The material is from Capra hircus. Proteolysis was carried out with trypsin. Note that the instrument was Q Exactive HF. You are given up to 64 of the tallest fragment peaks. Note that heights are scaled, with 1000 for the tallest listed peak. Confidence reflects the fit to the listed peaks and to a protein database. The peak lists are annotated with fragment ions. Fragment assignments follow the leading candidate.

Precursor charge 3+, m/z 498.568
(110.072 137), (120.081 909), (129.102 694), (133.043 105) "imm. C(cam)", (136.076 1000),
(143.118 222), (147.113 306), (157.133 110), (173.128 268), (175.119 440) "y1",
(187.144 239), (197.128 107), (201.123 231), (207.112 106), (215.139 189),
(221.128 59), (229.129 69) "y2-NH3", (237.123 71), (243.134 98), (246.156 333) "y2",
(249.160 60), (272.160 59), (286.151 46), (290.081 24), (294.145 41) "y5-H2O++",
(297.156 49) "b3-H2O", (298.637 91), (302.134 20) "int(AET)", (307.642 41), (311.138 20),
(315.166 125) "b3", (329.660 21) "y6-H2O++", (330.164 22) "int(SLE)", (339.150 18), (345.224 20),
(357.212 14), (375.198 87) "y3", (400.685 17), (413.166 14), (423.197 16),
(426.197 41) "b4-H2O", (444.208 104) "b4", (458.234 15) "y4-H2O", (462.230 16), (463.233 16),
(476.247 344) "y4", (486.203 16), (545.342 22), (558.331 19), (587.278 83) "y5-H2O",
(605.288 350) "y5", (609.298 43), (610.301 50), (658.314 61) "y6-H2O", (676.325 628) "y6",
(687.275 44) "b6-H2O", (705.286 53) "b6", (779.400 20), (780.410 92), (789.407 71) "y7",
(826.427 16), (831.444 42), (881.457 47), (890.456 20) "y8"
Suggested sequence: NSLEC(+57.02)TLAETEAR [very strong]
Elemental formula: C59H100N18O25S
Calculated mass: 1492.6828 Da
Bond coverage: 10 of 12
From protein: Keratin 36 (KRT36, A0A452FUX2)
Residues: 331-343
Residues the ladder does not order: N1-L3